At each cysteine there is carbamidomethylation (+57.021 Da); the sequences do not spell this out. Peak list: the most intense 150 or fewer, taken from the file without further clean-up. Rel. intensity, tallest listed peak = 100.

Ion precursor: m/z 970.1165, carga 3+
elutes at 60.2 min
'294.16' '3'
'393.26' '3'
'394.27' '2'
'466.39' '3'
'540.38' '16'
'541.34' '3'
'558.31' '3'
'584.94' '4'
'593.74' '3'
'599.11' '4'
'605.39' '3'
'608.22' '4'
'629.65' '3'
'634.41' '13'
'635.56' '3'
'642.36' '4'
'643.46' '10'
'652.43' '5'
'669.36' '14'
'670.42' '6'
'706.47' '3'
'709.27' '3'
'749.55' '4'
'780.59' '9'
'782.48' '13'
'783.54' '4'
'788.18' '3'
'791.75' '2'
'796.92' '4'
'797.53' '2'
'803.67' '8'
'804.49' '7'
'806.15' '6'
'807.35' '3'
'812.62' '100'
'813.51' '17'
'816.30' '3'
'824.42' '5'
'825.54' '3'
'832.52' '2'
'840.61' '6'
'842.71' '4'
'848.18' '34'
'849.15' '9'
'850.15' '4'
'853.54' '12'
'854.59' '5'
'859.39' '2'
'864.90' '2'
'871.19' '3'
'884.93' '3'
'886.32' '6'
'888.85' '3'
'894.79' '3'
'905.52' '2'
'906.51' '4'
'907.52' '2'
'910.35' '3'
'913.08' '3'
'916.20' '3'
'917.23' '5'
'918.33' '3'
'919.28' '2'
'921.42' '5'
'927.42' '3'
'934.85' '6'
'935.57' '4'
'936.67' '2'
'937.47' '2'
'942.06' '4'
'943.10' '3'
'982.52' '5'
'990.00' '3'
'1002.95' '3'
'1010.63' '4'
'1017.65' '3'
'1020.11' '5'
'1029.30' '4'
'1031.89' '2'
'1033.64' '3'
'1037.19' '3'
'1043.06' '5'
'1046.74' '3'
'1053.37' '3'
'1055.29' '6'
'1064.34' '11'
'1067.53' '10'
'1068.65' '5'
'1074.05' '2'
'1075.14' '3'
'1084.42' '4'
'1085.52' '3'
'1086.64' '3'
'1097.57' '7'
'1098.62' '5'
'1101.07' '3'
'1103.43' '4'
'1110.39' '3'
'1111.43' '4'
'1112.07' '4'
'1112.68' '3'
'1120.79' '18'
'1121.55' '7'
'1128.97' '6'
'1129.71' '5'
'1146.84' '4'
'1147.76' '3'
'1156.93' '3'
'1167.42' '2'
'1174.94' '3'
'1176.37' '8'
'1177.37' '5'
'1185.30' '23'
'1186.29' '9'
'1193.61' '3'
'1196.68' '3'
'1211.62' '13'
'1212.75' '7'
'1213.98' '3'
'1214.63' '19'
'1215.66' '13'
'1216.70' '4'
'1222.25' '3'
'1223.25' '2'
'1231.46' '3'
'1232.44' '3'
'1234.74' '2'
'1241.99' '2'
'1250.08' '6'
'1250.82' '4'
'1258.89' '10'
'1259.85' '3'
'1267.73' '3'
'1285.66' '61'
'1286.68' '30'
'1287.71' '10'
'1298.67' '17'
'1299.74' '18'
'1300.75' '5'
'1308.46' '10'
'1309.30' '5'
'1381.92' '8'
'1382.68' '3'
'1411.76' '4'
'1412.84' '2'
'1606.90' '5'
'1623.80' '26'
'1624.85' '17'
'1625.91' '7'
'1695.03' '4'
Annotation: 294.16 y_2, 393.26 y_3, 540.38 y_4, 669.36 y_5, 782.48 y_6, 853.54 y_7, 982.52 y_8, 1097.57 y_9, 1211.62 y_10, 1298.67 y_11, 1411.76 y_12, 1623.80 y_14, 812.62 y_14 2+, 848.18 y_15 2+, 1043.06 y_19 2+, 466.39 b_5, 652.43 b_7, 824.42 b_9, 1067.53 b_12, 1214.63 b_13, 1285.66 b_14, 643.46 b_14 2+, 906.51 b_19 2+, 1064.34 b_22 2+, 1120.79 b_23 2+, 1185.30 b_24 2+, 1258.89 b_25 2+, 1308.46 b_26 2+, 1193.61 y_10-H2O, 634.41 b_7-H2O or b_14-H2O 2+, 1381.92 b_27 2+ or y_26-H2O 2+, 541.34 y_4 M+1, 670.42 y_5 M+1, 783.54 y_6 M+1, 825.54 b_9 M+1, 854.59 y_7 M+1, 1068.65 b_12 M+1, 1098.62 y_9 M+1, 1212.75 y_10 M+1, 1215.66 b_13 M+1, 1286.68 b_14 M+1, 1412.84 y_12 M+1, 1624.85 y_14 M+1
Shortlist: {"AGHVTSVGDEGGFAPDLSNDEALEFVM[Oxidation]K": "near certain"}
Precursor mass error: +1.5 ppm
Matched intensity: 57%
Backbone bonds with an ion: 17 of 27
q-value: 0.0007
Measured neutral mass: 2907.328 Da
Stretches of unproven order: A1-T5, S6-V7, G8-D9, E10-G12, P15-D16, M27-K28

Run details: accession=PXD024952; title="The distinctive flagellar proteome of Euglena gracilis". Sample origin: Euglena gracilis. Experimental condition: strain: Z1; medium: Hutner's medium; material: flagellar fraction. Enzyme: trypsin. Instrument = LTQ Orbitrap Velos; fragmentation = CID. Fragment m/z values are accurate only to about 0.5.